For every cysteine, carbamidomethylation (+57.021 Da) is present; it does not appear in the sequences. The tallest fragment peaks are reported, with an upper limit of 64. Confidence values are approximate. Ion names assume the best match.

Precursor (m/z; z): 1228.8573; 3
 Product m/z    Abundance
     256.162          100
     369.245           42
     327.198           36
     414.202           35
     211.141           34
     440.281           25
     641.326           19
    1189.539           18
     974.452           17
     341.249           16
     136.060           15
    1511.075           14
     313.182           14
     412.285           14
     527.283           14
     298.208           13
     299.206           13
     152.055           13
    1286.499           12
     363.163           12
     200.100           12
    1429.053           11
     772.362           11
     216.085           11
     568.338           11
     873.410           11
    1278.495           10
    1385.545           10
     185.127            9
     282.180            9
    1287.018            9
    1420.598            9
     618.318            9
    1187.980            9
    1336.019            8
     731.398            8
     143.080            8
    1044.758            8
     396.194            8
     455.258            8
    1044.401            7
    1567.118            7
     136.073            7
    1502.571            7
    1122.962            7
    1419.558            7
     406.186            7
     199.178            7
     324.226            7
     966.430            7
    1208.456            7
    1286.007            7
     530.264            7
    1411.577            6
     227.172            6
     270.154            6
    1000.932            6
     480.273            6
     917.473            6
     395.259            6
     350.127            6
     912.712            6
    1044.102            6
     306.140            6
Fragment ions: no ion series assigned
Hits: not identified

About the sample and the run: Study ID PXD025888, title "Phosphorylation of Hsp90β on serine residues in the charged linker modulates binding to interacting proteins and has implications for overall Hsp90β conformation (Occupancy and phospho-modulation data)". Source organism: Homo sapiens. Note that the instrument was Orbitrap Fusion.